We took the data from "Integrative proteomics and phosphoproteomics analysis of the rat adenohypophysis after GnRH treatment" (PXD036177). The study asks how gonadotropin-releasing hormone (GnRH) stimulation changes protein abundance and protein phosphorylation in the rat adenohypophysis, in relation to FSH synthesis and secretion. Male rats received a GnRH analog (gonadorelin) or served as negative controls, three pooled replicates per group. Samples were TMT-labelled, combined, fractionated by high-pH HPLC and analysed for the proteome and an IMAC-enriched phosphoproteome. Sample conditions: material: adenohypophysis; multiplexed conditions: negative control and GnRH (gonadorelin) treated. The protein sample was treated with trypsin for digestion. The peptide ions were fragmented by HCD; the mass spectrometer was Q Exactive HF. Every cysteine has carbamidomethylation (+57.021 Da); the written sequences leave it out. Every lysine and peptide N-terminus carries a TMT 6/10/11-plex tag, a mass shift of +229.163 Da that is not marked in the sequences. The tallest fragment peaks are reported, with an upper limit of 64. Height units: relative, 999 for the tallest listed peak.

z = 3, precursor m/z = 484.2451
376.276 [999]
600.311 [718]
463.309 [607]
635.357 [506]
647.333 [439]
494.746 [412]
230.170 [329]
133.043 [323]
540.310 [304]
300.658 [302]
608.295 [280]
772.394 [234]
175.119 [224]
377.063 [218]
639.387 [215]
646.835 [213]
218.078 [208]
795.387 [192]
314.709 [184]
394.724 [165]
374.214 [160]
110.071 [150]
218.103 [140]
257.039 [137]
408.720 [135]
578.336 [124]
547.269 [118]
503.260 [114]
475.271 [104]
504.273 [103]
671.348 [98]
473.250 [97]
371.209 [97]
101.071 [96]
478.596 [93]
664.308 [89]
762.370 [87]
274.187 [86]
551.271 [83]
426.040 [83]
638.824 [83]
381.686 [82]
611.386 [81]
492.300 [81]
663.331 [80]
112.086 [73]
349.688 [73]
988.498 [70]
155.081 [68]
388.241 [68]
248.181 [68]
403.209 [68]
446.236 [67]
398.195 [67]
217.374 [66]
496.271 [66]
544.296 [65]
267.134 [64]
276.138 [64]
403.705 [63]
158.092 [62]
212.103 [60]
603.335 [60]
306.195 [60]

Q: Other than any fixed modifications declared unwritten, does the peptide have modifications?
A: Yes, as follows: oxidation on M3.

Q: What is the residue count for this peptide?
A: It contains 12 residues.

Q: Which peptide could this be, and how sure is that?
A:
- SSM(ox)GATAPEAQR	99%

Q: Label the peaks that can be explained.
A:
101.071: Q immonium
112.086: R-NH3 immonium
158.092: y1-NH3+
175.119: y1+
230.170: intact tag
300.658: y5++
374.214: y3+
503.260: y4+
544.296: b4-CH4SO+
551.271: b3+
600.311: y5+
608.295: b4+
671.348: y6+
762.370: b6-H2O+
772.394: y7+

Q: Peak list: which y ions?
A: y1, y3, y4, y5, y6 and y7.

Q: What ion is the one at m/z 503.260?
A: The ion y4+ gives the peak at m/z 503.260; it corresponds to the last 4 residues (EAQR), charge 1+.

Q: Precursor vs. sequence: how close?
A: Referenced to the computed m/z of 484.2434, the error is +3.4 ppm.